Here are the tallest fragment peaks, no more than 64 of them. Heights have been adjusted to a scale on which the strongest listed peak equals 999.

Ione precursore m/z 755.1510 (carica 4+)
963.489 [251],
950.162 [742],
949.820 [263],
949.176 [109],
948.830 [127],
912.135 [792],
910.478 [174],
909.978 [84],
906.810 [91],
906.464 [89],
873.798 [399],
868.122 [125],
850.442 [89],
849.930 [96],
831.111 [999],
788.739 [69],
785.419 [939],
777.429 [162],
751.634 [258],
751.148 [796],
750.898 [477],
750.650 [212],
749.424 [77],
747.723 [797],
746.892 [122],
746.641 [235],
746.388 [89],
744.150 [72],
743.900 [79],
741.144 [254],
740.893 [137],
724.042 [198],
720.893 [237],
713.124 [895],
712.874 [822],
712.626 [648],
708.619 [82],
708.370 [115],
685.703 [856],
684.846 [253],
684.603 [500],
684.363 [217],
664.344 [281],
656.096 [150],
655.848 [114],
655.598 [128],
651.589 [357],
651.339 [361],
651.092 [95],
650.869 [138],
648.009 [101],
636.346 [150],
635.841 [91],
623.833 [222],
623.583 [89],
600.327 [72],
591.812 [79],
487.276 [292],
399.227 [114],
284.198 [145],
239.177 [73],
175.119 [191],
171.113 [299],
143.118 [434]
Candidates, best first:
1. GLLDQHLADLSREEGLAPETIRDAIER - almost certain, 99%
Modifications: none; Molecular formula: C128H213N39O45; Theoretical neutral mass: 3016.5578 Da; Share of listed intensity explained: 75%; Bonds covered: 17 of 26; Observed mass: 3016.575 Da; Stretches of unproven order: S11-R12, G15-L16, P18-E19, T20-E26
Identified fragments:
963.489 [251] b9+,
950.162 [742] y25+++ 13C,
949.820 [263] y25+++,
949.176 [109] n/a,
948.830 [127] n/a,
912.135 [792] y24+++,
910.478 [174] b17++ 13C,
909.978 [84] b17++,
906.810 [91] n/a,
906.464 [89] n/a,
873.798 [399] y23+++,
868.122 [125] n/a,
850.442 [89] n/a,
849.930 [96] y15++,
831.111 [999] y22+++,
788.739 [69] n/a,
785.419 [939] y14++,
777.429 [162] b7+,
751.634 [258] n/a,
751.148 [796] parent-NH3++++ 13C,
750.898 [477] parent-NH3++++,
750.650 [212] parent-H2O++++,
749.424 [77] n/a,
747.723 [797] y20+++,
746.892 [122] n/a,
746.641 [235] n/a,
746.388 [89] n/a,
744.150 [72] n/a,
743.900 [79] n/a,
741.144 [254] y26++++ 13C,
740.893 [137] y26++++,
724.042 [198] y19+++,
720.893 [237] y13++,
713.124 [895] y25++++ 13C2,
712.874 [822] y25++++ 13C,
712.626 [648] y25++++,
708.619 [82] n/a,
708.370 [115] n/a,
685.703 [856] y18+++,
684.846 [253] n/a,
684.603 [500] n/a,
684.363 [217] n/a,
664.344 [281] b6+,
656.096 [150] n/a,
655.848 [114] n/a,
655.598 [128] n/a,
651.589 [357] n/a,
651.339 [361] n/a,
651.092 [95] n/a,
650.869 [138] n/a,
648.009 [101] y17+++,
636.346 [150] a6+,
635.841 [91] y11++,
623.833 [222] n/a,
623.583 [89] n/a,
600.327 [72] y10++,
591.812 [79] y10-NH3++,
487.276 [292] y8++,
399.227 [114] b4+,
284.198 [145] b3+,
239.177 [73] n/a,
175.119 [191] y1+,
171.113 [299] b2+,
143.118 [434] a2+

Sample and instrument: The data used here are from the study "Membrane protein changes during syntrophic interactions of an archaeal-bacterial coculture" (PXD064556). Species listed for the study: Nitratidesulfovibrio vulgaris str. Hildenborough and Methanococcus maripaludis S2. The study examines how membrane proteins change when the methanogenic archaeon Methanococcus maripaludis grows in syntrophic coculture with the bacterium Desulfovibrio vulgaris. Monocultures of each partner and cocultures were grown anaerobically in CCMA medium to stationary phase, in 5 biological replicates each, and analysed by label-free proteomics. Sample conditions: material: whole cells; medium: CCMA medium, anaerobic, 37 °C; time: stationary phase. Proteins were proteolysed with trypsin. Peptides were fragmented with HCD and the spectra were recorded on Orbitrap Exploris 480.